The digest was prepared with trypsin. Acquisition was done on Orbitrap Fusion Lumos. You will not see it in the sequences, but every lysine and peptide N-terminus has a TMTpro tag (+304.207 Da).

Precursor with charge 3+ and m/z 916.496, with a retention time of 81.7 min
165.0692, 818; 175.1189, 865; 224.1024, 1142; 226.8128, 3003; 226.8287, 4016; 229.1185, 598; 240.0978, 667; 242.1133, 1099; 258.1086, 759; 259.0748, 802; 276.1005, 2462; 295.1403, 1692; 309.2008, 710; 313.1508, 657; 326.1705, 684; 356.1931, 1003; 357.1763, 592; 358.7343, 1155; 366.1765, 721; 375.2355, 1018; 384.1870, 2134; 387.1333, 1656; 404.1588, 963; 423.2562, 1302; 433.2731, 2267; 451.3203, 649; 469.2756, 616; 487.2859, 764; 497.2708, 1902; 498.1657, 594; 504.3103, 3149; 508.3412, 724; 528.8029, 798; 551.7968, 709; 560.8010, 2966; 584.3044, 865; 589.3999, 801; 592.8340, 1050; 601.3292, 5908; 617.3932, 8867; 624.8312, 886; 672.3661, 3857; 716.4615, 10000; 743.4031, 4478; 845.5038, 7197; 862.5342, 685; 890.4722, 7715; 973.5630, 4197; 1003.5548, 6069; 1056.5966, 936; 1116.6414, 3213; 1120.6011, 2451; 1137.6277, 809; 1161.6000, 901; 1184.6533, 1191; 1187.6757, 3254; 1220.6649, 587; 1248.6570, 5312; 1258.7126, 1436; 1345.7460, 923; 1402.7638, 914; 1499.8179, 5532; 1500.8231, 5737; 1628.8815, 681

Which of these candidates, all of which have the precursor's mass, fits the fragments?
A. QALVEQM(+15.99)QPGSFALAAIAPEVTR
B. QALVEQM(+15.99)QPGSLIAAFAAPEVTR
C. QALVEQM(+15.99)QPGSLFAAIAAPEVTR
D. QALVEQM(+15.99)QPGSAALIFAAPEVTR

Candidate D. How many b and y ions match? 16 for A, 18 for B, 17 for C and 21 for D.

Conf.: 99%
Fragment assignments: y(1) = 175.12, internal PGS-H2O = 224.10, internal VE = 229.12, internal EQ-H2O = 240.10, internal PGS = 242.11, internal EQ = 258.11, internal QM(+15.99) = 276.10, internal PGSA = 313.15, internal PEV = 326.17, internal VEQ = 357.18, y(3) = 375.24, internal PGSAA = 384.19, internal QM(+15.99)Q = 404.16, b(1) = 433.27, b(2)-NH3 = 487.29, internal PGSAAL = 497.27, b(2) = 504.31, y(5)-NH3 = 584.30, a(3) = 589.40, y(5) = 601.33, b(3) = 617.39, y(6) = 672.37, b(4) = 716.46, y(7) = 743.40, b(5) = 845.50, y(8) = 890.47, b(6) = 973.56, y(9) = 1003.55, b(7)-CH4SO = 1056.60, y(10) = 1116.64, b(7) = 1120.60, b(8)-CH4SO = 1184.65, y(11) = 1187.68, a(8) = 1220.66, b(8) = 1248.66, y(12) = 1258.71, y(13) = 1345.75, y(14) = 1402.76, y(15) = 1499.82, y(15) iso1 = 1500.82